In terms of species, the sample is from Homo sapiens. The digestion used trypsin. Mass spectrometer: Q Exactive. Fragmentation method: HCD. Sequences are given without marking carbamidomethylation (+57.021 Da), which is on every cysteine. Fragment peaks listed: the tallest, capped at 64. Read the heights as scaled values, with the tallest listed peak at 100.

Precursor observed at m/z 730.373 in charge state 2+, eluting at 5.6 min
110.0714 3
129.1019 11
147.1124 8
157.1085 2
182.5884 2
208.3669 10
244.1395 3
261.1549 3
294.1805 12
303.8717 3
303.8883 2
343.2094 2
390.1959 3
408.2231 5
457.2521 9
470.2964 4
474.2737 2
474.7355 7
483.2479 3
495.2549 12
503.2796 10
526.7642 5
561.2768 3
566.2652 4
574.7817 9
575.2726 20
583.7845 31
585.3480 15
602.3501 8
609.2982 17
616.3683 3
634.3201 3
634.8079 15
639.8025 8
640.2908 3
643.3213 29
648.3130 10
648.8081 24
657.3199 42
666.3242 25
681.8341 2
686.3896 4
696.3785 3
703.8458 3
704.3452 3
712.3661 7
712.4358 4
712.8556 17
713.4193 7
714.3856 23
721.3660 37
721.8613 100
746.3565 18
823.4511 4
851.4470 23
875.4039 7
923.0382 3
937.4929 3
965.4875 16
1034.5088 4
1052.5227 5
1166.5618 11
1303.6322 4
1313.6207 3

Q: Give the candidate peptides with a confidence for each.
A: RSVNKEHNSNFK, very strong, 99%

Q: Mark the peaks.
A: y1 (147.1124) | y2 (294.1805) | y3 (408.2231) | y4 (495.2549) | y5 (609.2982) | y6 (746.3565) | y7 (875.4039) | y11 (1303.6322) | b2 (244.1395) | b3 (343.2094) | b4 (457.2521) | b5 (585.3480) | b6 (714.3856) | b7 (851.4470) | b8 (965.4875) | b8 2+ (483.2479) | b9 (1052.5227) | b9 2+ (526.7642) | b10 (1166.5618) | b10 2+ (583.7845) | b11 (1313.6207) | b11 2+ (657.3199) | y1-H2O (129.1019) | y11-H2O 2+ (643.3213) | b6-H2O (696.3785) | b8-NH3 2+ (474.7355) | b9-H2O (1034.5088) | b10-H2O 2+ (574.7817) | b10-NH3 2+ (575.2726) | b11-H2O 2+ (648.3130) | b11-NH3 2+ (648.8081) | a6 (686.3896) | a7 (823.4511) | a8 (937.4929) | precursor-H2O 2+ (721.3660) | precursor-NH3 2+ (721.8613) | immonium H (110.0714)

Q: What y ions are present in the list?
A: y1, y2, y3, y4, y5, y6, y7 and y11.

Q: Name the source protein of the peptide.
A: Beta-sarcoglycan (SGCB, Q16585), residues 30 to 41.

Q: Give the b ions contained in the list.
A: b2, b3, b4, b5, b6, b7, b8, b9, b10 and b11.